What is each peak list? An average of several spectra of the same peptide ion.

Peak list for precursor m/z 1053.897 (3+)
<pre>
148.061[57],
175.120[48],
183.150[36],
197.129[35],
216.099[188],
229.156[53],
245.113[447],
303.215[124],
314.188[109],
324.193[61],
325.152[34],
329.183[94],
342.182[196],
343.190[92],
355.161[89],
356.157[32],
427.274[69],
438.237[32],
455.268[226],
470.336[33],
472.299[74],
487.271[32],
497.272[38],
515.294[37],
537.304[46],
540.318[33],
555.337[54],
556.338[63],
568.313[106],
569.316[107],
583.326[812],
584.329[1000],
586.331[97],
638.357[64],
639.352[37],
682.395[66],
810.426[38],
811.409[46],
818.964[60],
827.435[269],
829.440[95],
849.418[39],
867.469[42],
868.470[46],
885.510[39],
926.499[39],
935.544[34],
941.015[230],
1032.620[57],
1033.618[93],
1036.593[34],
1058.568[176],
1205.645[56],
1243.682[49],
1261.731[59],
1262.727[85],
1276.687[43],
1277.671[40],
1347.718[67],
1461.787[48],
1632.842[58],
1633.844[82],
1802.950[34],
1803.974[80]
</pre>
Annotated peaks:
y1 175.120
y2 303.215
y4 515.294
y5 586.331
y9 1058.568
y10 1205.645
y11 1276.687
y12 1347.718
y15 1632.842
y17 1802.950
y5-H2O 568.313
y5-NH3 569.316
y11 13C 1277.671
y15 13C 1633.844
First choice: TN(+0.98)LASVILQMTALGLGDIAAFPFVEAPDKR 0.60 / TNLASVILQ(+0.98)MTALGLGDIAAFPFVEAPDKR 0.30
Too few site-determining ions to place the modification firmly.
From protein: ATP-dependent RNA helicase HrpA (hrpA, P43329) | Protein positions: 431-460 | Organism: Escherichia coli

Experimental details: Organism of origin: Escherichia coli. For these spectra the fragmentation method was HCD.